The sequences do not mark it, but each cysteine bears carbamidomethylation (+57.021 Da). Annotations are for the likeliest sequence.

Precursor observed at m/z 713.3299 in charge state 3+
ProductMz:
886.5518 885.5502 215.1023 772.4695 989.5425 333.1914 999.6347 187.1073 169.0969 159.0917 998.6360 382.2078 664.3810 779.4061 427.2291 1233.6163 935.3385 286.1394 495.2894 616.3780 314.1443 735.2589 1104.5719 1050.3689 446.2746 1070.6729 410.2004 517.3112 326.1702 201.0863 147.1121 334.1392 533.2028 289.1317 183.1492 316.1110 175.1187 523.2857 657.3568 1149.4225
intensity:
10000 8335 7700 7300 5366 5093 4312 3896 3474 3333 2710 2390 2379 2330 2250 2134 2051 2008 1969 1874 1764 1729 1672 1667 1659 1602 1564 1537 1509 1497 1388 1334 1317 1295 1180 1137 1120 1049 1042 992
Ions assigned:
y1: 147.1121
imm W: 159.0917
a2: 187.1073
b2: 215.1023
b3: 286.1394
int(DAE): 316.1110
int(DPL): 326.1702
y2: 333.1914
int(DFA): 334.1392
y3: 446.2746
y4: 517.3112
int(DCKE): 533.2028
int(PLDFAL): 657.3568
y5: 664.3810
y6: 779.4061
y8: 989.5425
y9: 1104.5719
b10: 1149.4225
y10: 1233.6163
Match: VDAESDCKEDPLDFALWK (99%)
Modifications: only the fixed ones
Chemical formula: C94H140N22O33S
Intensity explained: 44%
Bonds covered: 11 of 17
Taxon: Streptococcus mutans
Order not shown by the fragments: V1-D2, E4-K8, P11-L12
Probable second peptide in the scan: LGANAILGVSIAVAR (2+, m/z 712.93): y1 175.1187, b5 427.2291, y6 616.3780, y8 772.4695, y9 885.5502, y10 998.6360

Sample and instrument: Sample species: Streptococcus mutans serotype C. Conditions of this sample: material: cytoplasmic membrane; medium: Terleckyj defined medium; genotype: sfp deletion. The proteins were cleaved with trypsin. For these measurements the instrument was Q Exactive HF.